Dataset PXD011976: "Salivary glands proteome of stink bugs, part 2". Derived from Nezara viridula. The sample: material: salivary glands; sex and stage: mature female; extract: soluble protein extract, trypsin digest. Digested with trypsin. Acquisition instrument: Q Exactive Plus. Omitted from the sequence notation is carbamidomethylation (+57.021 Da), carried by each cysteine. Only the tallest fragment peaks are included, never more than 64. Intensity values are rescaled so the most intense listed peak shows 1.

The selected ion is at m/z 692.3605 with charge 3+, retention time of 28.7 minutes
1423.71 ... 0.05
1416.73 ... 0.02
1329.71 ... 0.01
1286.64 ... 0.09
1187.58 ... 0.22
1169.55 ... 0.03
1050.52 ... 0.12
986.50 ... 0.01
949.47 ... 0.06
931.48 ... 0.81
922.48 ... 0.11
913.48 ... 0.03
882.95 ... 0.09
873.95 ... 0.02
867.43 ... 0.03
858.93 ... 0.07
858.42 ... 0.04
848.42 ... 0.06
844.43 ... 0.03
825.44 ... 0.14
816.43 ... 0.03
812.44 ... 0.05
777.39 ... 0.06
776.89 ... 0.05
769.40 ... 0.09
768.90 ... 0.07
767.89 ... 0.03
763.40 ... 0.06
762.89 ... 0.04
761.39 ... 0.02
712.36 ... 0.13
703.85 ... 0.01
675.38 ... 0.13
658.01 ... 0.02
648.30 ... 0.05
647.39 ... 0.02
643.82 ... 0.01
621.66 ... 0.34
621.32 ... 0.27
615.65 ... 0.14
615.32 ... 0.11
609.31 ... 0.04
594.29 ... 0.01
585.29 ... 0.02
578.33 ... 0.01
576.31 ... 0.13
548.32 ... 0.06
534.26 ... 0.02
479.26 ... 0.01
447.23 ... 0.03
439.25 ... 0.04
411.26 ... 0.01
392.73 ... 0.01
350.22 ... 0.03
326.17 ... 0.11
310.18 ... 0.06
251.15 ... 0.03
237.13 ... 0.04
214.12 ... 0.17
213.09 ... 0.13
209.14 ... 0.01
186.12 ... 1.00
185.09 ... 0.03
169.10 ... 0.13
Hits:
1) NVPDILHVHTTSINSHYK - confident, 99%
Modified residues: none
Calculated monoisotopic mass: 2074.0596 Da
Mass error: +0.0 ppm
Protein: alpha-glucosidase (NEZAVI_LOCUS11507, A0A9P0MRX4)
Residues: 519-536
Species: Nezara viridula
Precursor neutral mass: 2074.060 Da
Order not shown by the fragments: N1-V2, Y17-K18
Assignments: 185.09: internal PD-CO; 186.12: a2; 209.14: internal HV-CO; 213.09: internal PD; 214.12: b2; 237.13: internal HV; 251.15: internal LH; 310.18: y2; 326.17: internal PDI; 350.22: internal LHV; 439.25: internal PDIL; 447.23: y3; 534.26: y4; 576.31: internal PDILH; 585.29: y10-H2O 2+; 594.29: y10 2+; 621.32: y16 3+; 621.66: y16 3+ isotope; 643.82: y11 2+; 648.30: y5; 675.38: internal PDILHV; 712.36: y12 2+; 761.39: y6; 762.89: b14-NH3 2+; 763.40: b14-NH3 2+ isotope; 768.90: y13 2+; 769.40: y13 2+ isotope; 816.43: y14-H2O 2+; 825.44: y14 2+; 848.42: y7; 873.95: y15-H2O 2+; 882.95: y15 2+; 922.48: y16-H2O 2+; 931.48: y16 2+; 949.47: y8; 1050.52: y9; 1187.58: y10; 1286.64: y11; 1423.71: y12